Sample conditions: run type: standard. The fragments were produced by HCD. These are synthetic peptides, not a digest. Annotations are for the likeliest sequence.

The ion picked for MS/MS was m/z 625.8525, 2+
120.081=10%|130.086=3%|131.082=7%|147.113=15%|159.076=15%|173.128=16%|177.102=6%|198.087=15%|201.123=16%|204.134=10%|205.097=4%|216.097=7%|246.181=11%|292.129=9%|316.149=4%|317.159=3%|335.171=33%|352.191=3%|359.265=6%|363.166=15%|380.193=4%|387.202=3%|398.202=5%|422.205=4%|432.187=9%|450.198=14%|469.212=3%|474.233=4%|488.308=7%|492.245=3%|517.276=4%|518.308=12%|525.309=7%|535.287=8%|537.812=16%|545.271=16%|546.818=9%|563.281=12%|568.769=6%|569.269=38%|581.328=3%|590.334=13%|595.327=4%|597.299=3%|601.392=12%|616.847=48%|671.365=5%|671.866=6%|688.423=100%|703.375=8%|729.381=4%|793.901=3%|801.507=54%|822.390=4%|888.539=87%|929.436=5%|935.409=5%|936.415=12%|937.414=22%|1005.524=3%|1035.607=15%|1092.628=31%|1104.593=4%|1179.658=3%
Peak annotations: y1 +K (147.113) | y2 +V (246.181) | y3 +I (359.265) | y4 +E (488.308) | y5 +L (601.392) | y6 +S (688.423) | y7 +L (801.507) | y8 +S (888.539) | y9 +F (1035.607) | y9^2 (518.308) | y10 +G (1092.628) | y10^2 (546.818) | y11 +S (1179.658) | y11^2 (590.334) | b2 +AS (159.076) | b3 +G (216.097) | b4 +F (363.166) | b5 +S (450.198) | b6 +L (563.281) | b10 (1005.524) | b11 +V (1104.593) | y1-NH3 (130.086) | y10-H2O^2 (537.812) | y11-H2O^2 (581.328) | b3-H2O (198.087) | b5-H2O (432.187) | b6-H2O (545.271) | a2 (131.082) | a4 (335.171) | a5 (422.205) | a6 (535.287) | prec-H2O^2 (616.847) | SL-CO internal (173.128) | GF-CO internal (177.102) | SL internal (201.123) | GF internal (205.097) | SGF internal (292.129) | imm. F (120.081)
Best match: ASGFSLSLEIVK
Conf.: 99%
Mods: none | Formula: C57H95N13O18 | Calculated mass: 1249.6918 Da | Precursor mass error: -1.1 ppm | Bonds covered: 11 of 11